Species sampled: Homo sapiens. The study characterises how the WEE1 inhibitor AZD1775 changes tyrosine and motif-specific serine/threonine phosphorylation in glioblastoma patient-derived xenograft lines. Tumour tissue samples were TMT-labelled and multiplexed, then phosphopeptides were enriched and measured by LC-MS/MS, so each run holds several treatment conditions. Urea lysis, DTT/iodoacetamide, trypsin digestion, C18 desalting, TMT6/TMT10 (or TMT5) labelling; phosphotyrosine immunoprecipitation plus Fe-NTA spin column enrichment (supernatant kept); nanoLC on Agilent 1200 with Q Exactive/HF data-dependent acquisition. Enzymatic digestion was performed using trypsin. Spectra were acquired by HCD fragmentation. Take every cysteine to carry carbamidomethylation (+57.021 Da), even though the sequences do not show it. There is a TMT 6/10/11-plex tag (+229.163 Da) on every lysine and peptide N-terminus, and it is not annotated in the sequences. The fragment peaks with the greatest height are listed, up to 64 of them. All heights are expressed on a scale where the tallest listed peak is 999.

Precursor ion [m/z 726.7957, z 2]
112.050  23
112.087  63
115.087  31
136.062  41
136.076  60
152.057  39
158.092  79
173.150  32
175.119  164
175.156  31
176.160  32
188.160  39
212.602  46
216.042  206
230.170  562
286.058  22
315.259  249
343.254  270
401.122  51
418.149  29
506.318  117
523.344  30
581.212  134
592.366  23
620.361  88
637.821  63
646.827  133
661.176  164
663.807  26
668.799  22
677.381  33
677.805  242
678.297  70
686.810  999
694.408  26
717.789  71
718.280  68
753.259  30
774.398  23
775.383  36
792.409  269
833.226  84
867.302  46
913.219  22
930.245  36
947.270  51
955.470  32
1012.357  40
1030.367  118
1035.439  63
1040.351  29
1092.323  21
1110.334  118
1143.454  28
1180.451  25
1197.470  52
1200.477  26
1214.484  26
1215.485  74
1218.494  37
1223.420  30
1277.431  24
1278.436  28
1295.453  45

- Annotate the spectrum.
  230.170 [tag ion], 343.254 [b1], 792.409 [b5], 315.259 [a1], 677.805 [prec-H3PO4++], 216.042 [Y(ph) immonium], 175.119 [y1], 661.176 [y3], 1110.334 [y7], 506.318 [b2], 620.361 [b3], 833.226 [y5], 158.092 [y1-NH3], 717.789 [prec-H2O++], 718.280 [prec-NH3++], 112.087 [R-NH3 immonium], 1035.439 [b6], 136.076 [Y immonium], 401.122 [y2-NH3], 947.270 [y6], 775.383 [b5-NH3], 930.245 [y6-NH3], 677.381 [b4], 418.149 [y2], 592.366 [a3], 774.398 [b5-H2O], 1092.323 [y7-H2O]

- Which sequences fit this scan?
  {"IYNGDY[+79.9663]Y[+79.9663]R": "firm"}

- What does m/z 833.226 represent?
  m/z 833.226, ion y5, the last 5 residues (GDYYR), charge 1+.

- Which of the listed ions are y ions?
  y1, y2, y3, y5, y6 and y7.

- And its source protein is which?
  Tyrosine-protein kinase receptor UFO (AXL, P30530), residues 697 to 704.